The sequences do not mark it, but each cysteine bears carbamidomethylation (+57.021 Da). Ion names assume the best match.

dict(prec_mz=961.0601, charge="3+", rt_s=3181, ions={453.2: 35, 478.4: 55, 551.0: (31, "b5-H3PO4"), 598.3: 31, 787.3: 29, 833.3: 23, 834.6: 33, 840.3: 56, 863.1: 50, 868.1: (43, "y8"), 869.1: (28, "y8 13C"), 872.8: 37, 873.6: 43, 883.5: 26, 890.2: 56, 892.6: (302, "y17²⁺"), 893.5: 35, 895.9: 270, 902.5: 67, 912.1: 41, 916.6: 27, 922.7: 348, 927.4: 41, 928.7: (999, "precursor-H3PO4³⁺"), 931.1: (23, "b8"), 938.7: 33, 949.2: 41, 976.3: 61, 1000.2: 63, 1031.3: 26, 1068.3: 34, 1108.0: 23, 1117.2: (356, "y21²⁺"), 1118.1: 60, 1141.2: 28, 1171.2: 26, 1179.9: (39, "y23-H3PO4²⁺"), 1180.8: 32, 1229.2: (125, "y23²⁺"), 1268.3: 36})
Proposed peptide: S(+79.97)PCGS(+79.97)PGQS(+79.97)PPTGYSILSPAHFSGPR, probability 70%

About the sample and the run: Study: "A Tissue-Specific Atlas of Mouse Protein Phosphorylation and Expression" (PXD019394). Source species: Mus musculus. Conditions of this sample: run type: fraction series; material: testis; extract: phosphopeptides, SCX-IMAC enrichment; fraction: 2. Peptides were generated by digestion with trypsin. Run on LTQ Orbitrap, fragmented with CID. Fragment m/z values are accurate only to about 0.5.